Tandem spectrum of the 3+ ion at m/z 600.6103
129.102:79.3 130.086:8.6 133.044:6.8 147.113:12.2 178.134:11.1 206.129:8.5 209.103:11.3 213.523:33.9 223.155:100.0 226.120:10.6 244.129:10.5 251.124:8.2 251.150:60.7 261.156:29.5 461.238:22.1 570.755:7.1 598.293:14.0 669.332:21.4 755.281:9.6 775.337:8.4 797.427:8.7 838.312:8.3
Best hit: HLGGC[+57.0215]DDTFKAHAENK - 99%
Mods: carbamidomethylation on C5
Molecular formula: C75H114N24O26S
Calculated monoisotopic mass: 1798.8057 Da
Precursor mass error: +1.9 ppm
Bonds covered: 8 of 15
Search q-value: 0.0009
Species: Dreissena polymorpha
Fragment matches: 223.155: a2, 129.102: y1-H2O, 251.150: b2, 261.156: y2, 461.238: y4, 669.332: y6, 598.293: y5, 147.113: y1, 209.103: internal-AH, 244.129: y2-NH3, 755.281: b7, 797.427: y7, 130.086: y1-NH3, 775.337: y14++, 838.312: b8-H2O, 133.044: immonium C(cam)

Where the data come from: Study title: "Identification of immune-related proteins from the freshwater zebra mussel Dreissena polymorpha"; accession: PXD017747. Sample origin: Dreissena polymorpha. Digestion of the proteins employed trypsin. The mass spectrometer was Q Exactive HF.